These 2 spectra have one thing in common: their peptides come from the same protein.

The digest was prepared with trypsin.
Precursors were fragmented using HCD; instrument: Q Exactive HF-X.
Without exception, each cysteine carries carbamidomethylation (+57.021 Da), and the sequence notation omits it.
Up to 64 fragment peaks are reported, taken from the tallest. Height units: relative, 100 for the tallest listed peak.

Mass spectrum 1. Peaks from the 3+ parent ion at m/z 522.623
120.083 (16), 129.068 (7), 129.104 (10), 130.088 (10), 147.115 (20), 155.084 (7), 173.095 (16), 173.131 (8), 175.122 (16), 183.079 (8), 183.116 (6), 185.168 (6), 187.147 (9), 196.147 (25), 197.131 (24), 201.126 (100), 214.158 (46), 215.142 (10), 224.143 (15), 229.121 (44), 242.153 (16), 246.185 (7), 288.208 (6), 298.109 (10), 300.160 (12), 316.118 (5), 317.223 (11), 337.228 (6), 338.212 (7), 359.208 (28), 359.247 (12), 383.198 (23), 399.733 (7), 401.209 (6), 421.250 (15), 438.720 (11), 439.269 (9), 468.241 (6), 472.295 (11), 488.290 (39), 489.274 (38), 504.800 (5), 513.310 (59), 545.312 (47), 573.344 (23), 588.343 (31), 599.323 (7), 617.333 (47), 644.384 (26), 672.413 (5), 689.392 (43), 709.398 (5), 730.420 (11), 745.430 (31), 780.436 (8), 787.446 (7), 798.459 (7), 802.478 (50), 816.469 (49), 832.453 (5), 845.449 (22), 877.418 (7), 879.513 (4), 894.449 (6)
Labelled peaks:
* 175.122 = y1
* 359.208 = y3
* 472.295 = y4
* 573.344 = y5
* 672.413 = y6
* 787.446 = y7
* 242.153 = b2
* 894.449 = b8
* 224.143 = b2-H2O
* 877.418 = b8-NH3
* 438.720 = b8-H2O++
* 214.158 = a2
Top candidate: QLAHESIDVTLPSR (99%)
Further peaks fit a co-eluting peptide: QILTVGDAVK/2 at m/z 522.32, with y1 147.115, y2 246.185, y3 317.223, y5 489.274, y6 588.343, y7 689.392, y8 802.478

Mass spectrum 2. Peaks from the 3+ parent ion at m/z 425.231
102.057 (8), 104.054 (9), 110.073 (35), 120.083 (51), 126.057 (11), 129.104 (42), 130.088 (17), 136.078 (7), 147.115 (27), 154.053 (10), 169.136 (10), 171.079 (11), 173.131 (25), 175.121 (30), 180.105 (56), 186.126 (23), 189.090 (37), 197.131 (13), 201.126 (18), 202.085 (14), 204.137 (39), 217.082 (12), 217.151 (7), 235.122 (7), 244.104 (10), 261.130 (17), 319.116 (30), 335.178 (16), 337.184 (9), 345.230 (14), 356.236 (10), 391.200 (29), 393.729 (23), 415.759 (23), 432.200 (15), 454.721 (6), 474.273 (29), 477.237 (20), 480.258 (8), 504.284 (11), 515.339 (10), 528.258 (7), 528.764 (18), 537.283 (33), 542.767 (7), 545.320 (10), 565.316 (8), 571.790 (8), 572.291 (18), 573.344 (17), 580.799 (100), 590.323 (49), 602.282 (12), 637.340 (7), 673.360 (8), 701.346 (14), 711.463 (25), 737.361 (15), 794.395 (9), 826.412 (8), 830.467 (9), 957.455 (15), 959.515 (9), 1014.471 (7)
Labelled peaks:
* 147.115 = y1
* 204.137 = y2
* 335.178 = y3
* 545.320 = y5
* 830.467 = y7
* 959.515 = y8
* 480.258 = y8++
* 537.283 = y9++
* 580.799 = y10++
* 201.126 = b2
* 826.412 = b7
* 129.104 = y1-H2O
* 130.088 = y1-NH3
* 186.126 = y2-H2O
* 528.764 = y9-NH3++
* 571.790 = y10-H2O++
* 572.291 = y10-NH3++
* 173.131 = a2
* 637.340 = parent++
* 102.057 = imm. E
* 104.054 = imm. M
Top candidate: LSNEERPLMGK (99%)

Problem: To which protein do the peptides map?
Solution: Phenylalanine--tRNA ligase alpha subunit (pheS, A0A1D2K9T7, Brochothrix thermosphacta).

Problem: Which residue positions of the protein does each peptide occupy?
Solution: LSNEERPLMGK (50-60), QLAHESIDVTLPSR (88-101).

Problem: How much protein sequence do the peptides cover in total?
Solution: Out of 347 residues, 25; that is 7%.